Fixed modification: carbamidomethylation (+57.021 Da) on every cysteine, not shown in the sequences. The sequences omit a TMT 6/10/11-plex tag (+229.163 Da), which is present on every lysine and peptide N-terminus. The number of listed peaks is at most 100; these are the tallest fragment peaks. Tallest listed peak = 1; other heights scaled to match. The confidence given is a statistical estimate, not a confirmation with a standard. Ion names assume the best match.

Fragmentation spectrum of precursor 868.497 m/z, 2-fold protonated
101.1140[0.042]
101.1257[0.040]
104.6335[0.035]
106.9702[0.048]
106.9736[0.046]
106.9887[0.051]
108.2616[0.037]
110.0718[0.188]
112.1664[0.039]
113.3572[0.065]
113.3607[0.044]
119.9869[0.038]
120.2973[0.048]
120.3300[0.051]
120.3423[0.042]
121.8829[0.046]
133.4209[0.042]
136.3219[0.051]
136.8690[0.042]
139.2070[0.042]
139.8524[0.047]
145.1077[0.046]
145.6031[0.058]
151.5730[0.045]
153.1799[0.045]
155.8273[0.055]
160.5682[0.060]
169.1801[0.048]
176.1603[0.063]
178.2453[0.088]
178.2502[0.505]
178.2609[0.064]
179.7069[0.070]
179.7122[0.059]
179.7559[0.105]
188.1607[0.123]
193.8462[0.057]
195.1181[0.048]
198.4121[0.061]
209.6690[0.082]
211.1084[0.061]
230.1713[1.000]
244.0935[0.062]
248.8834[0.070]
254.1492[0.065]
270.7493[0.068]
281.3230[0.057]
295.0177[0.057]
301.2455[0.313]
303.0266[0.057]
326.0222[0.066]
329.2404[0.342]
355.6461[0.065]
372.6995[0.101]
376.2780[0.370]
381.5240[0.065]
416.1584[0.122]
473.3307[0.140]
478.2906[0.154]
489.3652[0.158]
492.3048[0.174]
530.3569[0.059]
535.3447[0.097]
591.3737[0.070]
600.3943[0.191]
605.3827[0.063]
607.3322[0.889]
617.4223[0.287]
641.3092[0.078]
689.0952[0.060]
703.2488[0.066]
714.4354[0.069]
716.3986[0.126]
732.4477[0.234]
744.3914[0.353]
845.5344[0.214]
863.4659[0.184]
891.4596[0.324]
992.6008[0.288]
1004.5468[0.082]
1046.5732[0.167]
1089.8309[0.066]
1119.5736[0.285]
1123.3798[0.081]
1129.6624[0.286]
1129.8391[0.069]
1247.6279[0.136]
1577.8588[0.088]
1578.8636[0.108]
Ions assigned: 110.0718 [immonium H], 230.1713 [intact tag], 244.0935 [int. DQ], 301.2455 [a1], 329.2404 [b1], 376.2780 [y1], 416.1584 [int. YDH], 489.3652 [y2], 492.3048 [b2], 600.3943 [y3-NH3], 607.3322 [b3], 617.4223 [y3], 714.4354 [y4-H2O], 716.3986 [a4], 732.4477 [y4], 744.3914 [b4], 845.5344 [y5], 863.4659 [a5], 891.4596 [b5], 992.6008 [y6], 1004.5468 [b6], 1119.5736 [b7], 1129.6624 [y7], 1247.6279 [b8]
Best hit: VYDHFIDQIK
Match confidence: almost certain
Calculated monoisotopic mass: 1734.9711 Da; Matched intensity: 59%; Bonds covered: 9 of 9; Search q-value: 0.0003; Protein's organism: Desulfitobacterium hafniense

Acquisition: The biological source of the sample is Desulfitobacterium hafniense DCB-2. Experimental condition: strain: DCB-2; material: cells; extract: OFF-Gel peptide fraction; fraction: 05. For digestion, trypsin was used. Instrument = Orbitrap Fusion Lumos; fragmentation = HCD.